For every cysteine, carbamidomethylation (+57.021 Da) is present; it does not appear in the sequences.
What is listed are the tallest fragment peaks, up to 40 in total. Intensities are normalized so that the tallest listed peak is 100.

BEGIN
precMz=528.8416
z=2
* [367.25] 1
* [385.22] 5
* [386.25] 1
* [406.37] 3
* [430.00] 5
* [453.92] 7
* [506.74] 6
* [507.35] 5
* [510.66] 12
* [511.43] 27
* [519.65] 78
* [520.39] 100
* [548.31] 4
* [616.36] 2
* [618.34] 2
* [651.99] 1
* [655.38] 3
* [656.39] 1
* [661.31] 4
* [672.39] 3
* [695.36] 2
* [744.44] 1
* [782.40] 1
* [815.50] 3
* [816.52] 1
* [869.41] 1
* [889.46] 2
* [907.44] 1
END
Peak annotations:
385.22: y3 +PHK[Label:2H(4)]
815.50: y7
672.39: b6
453.92: b8 2+ +PH
655.38: b6-NH3
519.65: p-H2O 2+
386.25: y3 isotope
656.39: b6-NH3 isotope
816.52: y7 isotope
Possible sequences:
1) QLAQK[Label:2H(4)]VPHK[Label:2H(4)] (confidence 80%)
Observed mass: 1055.669 Da

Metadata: The sample was obtained from Homo sapiens. Experimental condition: strain: 293T; material: cell lysate; extract: streptavidin affinity purification. Digestion: trypsin. Measured on LTQ Orbitrap Velos. Low-resolution MS/MS; allow 0.5 m/z on fragment masses.